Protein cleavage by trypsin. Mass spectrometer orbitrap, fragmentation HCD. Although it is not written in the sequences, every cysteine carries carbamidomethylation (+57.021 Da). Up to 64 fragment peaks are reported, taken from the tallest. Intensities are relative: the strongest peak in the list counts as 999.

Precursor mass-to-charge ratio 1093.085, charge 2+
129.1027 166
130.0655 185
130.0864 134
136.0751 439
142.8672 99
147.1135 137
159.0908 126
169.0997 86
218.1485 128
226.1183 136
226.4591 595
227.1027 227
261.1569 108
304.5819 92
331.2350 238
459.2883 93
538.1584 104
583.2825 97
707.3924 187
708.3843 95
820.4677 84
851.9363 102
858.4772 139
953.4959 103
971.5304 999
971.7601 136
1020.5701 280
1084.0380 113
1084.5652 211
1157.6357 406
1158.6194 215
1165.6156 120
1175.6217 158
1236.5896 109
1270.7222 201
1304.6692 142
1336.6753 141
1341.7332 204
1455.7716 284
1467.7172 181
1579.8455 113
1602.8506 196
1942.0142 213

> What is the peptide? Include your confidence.
GSVPELFNALHAEITFGALAK - 99%

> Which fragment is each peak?
* 129.1027 = y1-H2O
* 130.0864 = y1-NH3
* 147.1135 = y1
* 218.1485 = y2
* 226.1183 = b3-H2O
* 227.1027 = internal PE
* 261.1569 = internal LF
* 331.2350 = y3
* 459.2883 = y5
* 858.4772 = y16²⁺
* 971.5304 = y18²⁺
* 1020.5701 = y10
* 1084.5652 = prec-NH3²⁺
* 1157.6357 = y11
* 1165.6156 = b11
* 1270.7222 = y12
* 1341.7332 = y13
* 1455.7716 = y14
* 1602.8506 = y15
* 1942.0142 = y18

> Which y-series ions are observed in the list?
y1, y2, y3, y5, y10, y11, y12, y13, y14, y15, y16 and y18.